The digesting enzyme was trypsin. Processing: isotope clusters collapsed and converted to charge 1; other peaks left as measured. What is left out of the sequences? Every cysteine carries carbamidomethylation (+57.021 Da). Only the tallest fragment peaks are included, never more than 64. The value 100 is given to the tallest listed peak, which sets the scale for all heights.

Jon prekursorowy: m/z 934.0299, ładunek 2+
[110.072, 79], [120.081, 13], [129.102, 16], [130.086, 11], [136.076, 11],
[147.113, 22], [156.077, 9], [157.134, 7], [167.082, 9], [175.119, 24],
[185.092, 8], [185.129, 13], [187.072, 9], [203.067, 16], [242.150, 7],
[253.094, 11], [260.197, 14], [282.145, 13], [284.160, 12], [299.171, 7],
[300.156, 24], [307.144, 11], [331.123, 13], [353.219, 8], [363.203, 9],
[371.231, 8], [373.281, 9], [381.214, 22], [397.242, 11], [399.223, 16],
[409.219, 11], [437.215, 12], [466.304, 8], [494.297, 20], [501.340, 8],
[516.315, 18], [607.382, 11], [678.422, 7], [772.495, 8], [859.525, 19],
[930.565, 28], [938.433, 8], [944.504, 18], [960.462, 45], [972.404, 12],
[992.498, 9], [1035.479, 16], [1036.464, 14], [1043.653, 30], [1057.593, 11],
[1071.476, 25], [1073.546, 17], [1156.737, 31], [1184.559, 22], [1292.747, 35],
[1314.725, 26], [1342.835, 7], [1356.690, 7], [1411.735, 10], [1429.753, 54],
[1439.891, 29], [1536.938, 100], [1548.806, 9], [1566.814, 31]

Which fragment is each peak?
- 129.10: y1-H2O
- 130.09: y1-NH3
- 147.11: y1
- 203.07: b2
- 260.20: y2
- 282.15: internal-PPS
- 284.16: internal-PSV
- 299.17: internal-GLQ
- 331.12: b3
- 373.28: y3
- 381.21: internal-PPSV
- 494.30: internal-PPSVI
- 501.34: y4
- 607.38: internal-PPSVII
- 772.50: y7
- 859.53: y8
- 930.57: y9
- 1043.65: y10
- 1156.74: y11
- 1342.84: y13
- 1439.89: y14
- 1536.94: y15

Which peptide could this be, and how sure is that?
SDQPPSVIIASTGLQLLK
Est. probability: 0.99
Also possible: -